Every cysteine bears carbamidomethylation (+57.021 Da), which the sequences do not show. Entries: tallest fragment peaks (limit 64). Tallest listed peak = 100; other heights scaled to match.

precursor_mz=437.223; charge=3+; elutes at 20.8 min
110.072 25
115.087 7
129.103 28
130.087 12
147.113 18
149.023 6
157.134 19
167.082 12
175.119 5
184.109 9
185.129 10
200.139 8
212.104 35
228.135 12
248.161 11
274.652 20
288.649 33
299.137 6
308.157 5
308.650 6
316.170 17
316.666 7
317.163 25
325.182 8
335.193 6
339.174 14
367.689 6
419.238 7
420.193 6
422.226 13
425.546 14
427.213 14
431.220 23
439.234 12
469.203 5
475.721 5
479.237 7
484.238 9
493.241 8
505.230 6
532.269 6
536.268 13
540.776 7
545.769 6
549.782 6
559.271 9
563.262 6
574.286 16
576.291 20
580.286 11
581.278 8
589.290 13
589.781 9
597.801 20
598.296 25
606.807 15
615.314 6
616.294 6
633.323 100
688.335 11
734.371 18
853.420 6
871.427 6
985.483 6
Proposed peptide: PNLNHTPNSSTK
Confidence: almost certain
Protein match: Focal adhesion kinase 1 (PTK2, Q05397) | Residues the ladder does not order: none
Peaks accounted for:
110.072	Imm-H
129.103	y1-H2O+
130.087	y1-NH3+
147.113	y1+
184.109	a2+
200.139	int NL-CO
212.104	b2+
228.135	int NL
248.161	y2+
288.649	b5++
299.137	int PNS
308.157	b3-NH3+
308.650	y6-NH3++
317.163	y6++
335.193	y3+
339.174	b6++
367.689	y7++
422.226	y4+
427.213	y8-H2O++
431.220	precursor-H2O+++
439.234	b4+
479.237	b9-H2O++
484.238	y9-H2O++
493.241	y9++
536.268	y5+
540.776	y10-H2O++
549.782	y10++
559.271	b5-NH3+
576.291	b5+
597.801	y11-H2O++
598.296	y11-NH3++
606.807	y11++
615.314	y6-H2O+
616.294	y6-NH3+
633.323	y6+
734.371	y7+
853.420	y8-H2O+
871.427	y8+
985.483	y9+

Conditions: Source species: Homo sapiens. Note that fragmentation was by HCD.